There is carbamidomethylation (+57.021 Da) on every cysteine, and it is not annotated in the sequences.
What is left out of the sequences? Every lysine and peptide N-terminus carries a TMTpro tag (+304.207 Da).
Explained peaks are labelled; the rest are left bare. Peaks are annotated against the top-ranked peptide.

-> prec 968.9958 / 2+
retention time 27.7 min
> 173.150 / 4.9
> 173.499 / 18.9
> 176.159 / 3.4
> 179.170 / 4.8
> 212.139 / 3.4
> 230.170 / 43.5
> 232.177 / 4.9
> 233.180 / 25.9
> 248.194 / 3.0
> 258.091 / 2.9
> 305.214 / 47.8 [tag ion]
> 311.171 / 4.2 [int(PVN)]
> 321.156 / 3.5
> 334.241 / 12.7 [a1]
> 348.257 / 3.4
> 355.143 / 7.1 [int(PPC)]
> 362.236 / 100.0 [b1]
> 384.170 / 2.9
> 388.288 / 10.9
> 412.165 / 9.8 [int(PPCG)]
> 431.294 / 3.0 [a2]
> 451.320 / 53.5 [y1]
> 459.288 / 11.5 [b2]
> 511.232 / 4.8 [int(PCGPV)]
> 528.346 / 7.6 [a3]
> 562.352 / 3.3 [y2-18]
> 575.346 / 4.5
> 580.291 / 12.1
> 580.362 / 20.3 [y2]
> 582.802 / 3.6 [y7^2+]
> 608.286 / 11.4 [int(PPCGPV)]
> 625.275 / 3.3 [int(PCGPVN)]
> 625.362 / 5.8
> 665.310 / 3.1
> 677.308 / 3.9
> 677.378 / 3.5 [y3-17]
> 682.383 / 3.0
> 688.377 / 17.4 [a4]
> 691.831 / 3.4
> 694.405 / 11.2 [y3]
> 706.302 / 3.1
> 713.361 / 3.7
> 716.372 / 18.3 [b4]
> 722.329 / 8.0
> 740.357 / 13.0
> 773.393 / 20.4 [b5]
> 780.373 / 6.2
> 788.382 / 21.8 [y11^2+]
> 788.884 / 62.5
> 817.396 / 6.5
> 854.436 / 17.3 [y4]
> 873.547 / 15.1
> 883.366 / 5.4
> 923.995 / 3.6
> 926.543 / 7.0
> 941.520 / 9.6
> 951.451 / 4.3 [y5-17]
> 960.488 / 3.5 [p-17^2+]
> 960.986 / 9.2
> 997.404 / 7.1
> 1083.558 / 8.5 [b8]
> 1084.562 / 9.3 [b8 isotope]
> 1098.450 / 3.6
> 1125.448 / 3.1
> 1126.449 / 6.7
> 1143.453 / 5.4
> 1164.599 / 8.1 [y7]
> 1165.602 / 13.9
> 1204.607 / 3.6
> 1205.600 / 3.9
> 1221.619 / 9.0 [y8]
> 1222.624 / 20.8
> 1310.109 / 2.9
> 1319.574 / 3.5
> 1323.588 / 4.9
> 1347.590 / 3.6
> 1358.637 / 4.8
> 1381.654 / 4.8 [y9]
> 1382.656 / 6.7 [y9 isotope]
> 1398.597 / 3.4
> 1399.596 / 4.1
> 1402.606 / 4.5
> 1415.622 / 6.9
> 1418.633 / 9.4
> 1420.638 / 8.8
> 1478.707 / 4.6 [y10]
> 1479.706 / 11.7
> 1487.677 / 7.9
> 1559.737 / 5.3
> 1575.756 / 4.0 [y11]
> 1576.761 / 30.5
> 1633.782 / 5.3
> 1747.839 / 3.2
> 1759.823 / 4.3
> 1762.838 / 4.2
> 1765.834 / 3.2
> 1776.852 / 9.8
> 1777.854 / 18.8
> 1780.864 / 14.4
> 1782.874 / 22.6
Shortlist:
1. GPPCGPVNCNEK 0.99
Mods: only the fixed ones
Elemental formula: C69[13C]14H135N19[15N]4O25S2
Mass error: -1.1 ppm
Bonds covered: 9 of 11
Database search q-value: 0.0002
Source protein: Proteasome activator complex subunit 1 (Psme1, Q63797)
Measured neutral mass: 1935.977 Da
Residues whose order the peaks leave open: P6-N8

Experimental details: The sample was prepared from Rattus norvegicus. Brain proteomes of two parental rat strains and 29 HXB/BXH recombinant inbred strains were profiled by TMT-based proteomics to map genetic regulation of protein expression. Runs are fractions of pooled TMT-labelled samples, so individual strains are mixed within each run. Cleavage enzyme: trypsin. Run on Orbitrap Fusion, fragmented with HCD.